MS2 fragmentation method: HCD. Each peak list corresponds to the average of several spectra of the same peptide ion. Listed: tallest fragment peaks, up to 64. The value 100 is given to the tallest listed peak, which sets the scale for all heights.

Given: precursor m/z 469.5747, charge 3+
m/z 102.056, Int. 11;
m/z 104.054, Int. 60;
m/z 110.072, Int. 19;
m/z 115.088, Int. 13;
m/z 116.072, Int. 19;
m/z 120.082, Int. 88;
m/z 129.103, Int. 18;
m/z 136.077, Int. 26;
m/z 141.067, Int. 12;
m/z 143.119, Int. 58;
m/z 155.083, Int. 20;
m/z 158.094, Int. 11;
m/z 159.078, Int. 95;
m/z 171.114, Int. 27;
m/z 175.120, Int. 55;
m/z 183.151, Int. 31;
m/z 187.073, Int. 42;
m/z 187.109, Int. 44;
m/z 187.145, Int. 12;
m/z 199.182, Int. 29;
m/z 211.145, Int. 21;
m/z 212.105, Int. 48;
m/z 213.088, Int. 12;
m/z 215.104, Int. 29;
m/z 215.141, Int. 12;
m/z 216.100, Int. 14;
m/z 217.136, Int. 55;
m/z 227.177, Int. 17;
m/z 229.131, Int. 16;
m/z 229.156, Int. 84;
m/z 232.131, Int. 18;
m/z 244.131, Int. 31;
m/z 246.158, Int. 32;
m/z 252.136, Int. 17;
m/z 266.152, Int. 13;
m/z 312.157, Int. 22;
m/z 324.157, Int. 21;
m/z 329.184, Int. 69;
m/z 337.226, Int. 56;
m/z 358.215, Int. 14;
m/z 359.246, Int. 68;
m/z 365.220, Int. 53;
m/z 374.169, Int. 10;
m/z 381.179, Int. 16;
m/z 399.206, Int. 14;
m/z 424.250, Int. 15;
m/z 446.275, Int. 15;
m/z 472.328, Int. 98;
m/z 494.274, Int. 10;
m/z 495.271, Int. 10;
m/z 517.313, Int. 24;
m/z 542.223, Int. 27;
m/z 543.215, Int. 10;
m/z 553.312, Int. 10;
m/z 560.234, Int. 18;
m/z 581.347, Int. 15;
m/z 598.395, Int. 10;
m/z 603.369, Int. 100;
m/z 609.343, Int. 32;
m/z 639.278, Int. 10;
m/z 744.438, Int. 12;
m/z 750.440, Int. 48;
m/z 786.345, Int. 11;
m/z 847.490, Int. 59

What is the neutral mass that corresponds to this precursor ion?
Subtract 1.00728 from the m/z and multiply the result by 3: 1405.702 Da.

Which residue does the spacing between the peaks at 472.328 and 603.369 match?
Gap of 131.041 observed, consistent with residue mass 131.040 for methionine (M).

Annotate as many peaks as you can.
175.120 = y1 +R, 246.158 = y2 +A, 359.246 = y3 +I, 472.328 = y4 +L, 603.369 = y5 +M, 750.440 = y6 +F, 847.490 = y7 +P, 424.250 = y7 2+, 187.073 = b2 +DA, 560.234 = b6, 158.094 = y1-NH3, 229.131 = y2-NH3, 542.223 = b6-H2O, 639.278 = b7-H2O, 786.345 = b8-H2O, 159.078 = a2, 199.182 = int LI-CO, 216.100 = int NT, 227.177 = int LI, 358.215 = int MLI, 374.169 = int TGNT, 104.054 = M immonium, 120.082 = F immonium

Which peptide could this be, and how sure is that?
DATGNTPFMLIAR [near certain, 99%]